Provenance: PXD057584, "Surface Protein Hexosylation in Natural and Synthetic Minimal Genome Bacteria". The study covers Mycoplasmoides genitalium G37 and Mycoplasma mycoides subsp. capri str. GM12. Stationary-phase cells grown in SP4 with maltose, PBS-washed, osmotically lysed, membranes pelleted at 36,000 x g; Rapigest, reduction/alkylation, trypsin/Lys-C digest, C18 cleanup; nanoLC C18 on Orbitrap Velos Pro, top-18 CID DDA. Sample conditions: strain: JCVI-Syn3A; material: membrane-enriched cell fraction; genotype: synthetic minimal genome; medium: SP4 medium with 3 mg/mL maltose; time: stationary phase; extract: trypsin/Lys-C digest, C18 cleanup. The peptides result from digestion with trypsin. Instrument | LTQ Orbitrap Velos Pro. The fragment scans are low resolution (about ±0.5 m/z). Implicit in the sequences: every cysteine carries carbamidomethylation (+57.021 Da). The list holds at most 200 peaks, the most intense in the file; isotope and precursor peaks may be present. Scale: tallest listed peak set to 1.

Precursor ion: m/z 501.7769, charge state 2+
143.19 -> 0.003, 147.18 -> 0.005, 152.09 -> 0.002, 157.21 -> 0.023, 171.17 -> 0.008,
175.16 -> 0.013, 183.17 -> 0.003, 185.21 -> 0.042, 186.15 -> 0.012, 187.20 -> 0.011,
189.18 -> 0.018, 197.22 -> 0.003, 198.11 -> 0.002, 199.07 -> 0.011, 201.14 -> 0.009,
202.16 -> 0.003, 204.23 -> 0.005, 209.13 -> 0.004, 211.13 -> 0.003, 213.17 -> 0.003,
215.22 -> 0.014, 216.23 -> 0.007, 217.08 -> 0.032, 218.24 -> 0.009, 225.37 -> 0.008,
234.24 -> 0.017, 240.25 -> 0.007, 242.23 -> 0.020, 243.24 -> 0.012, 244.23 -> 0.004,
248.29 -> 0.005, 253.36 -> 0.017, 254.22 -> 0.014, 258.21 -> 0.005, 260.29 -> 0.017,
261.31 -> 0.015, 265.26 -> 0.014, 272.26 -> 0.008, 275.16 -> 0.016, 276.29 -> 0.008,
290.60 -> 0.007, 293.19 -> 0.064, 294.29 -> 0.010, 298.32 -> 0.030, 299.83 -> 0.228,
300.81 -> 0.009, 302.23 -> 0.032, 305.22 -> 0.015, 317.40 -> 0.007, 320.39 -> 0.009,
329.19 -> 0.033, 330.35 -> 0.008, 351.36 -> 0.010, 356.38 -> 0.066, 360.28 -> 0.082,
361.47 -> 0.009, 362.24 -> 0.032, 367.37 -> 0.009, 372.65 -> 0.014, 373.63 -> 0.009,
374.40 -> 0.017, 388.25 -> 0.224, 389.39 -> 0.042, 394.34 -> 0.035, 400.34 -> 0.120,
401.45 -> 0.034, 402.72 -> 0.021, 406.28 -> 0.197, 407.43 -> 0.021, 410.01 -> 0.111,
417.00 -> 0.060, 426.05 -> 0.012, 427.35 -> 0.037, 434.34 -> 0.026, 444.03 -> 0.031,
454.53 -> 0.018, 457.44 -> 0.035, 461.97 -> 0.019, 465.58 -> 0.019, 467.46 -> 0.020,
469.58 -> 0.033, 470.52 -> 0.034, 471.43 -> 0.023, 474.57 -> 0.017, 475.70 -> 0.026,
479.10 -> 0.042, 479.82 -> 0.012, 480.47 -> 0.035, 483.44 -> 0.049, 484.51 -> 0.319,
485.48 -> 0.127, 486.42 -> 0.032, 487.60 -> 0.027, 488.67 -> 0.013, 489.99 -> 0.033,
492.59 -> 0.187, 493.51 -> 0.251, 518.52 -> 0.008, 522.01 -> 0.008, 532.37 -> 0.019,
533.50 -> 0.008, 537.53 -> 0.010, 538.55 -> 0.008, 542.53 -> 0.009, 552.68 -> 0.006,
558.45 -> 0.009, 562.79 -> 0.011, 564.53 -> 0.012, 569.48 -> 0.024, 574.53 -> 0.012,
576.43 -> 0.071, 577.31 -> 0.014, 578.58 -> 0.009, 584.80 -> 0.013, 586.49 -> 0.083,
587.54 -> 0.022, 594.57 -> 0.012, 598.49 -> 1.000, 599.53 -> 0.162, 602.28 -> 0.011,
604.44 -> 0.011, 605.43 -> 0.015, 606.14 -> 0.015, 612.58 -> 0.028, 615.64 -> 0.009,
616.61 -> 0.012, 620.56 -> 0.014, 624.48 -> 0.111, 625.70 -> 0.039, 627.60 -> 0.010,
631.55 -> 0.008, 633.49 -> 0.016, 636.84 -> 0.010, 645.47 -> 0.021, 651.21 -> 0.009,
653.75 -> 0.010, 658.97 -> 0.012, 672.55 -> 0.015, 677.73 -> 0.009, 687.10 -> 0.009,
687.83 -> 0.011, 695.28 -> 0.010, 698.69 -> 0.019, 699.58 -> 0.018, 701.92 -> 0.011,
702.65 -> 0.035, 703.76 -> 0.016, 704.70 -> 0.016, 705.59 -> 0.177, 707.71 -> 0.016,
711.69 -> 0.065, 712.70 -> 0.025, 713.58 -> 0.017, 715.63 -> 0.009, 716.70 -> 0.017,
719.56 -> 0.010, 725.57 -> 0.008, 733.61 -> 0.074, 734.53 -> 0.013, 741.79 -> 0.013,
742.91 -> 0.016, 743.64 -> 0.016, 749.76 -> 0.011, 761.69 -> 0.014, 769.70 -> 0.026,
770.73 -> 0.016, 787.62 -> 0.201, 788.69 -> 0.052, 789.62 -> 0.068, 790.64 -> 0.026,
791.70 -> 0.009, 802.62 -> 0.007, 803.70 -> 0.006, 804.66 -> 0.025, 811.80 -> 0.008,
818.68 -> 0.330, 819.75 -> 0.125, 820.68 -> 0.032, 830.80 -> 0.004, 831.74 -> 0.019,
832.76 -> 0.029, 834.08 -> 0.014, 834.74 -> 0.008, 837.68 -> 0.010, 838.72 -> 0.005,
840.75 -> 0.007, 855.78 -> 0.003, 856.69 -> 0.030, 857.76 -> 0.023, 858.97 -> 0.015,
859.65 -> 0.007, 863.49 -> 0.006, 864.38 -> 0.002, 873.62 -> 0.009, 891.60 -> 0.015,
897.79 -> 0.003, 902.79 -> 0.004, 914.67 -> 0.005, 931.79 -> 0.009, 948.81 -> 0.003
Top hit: AILEAAEASK (0.99)
Calculated mass: 1001.5393 Da
Cleavages seen: 6 of 9
From protein: Fructose-1,6-bisphosphate aldolase, class II (fba, A0AAE2JTJ6)
Protein positions: 39-48
Interpreted peaks:
818.68	y8
705.59	y7
819.75	y8 13C
410.01	y8++
576.43	y6
185.21	b2
427.35	b4
480.47	b5-H2O
298.32	b3
856.69	b9
769.70	b8
434.34	y4
569.48	b6
770.73	b8 13C
577.31	y6 13C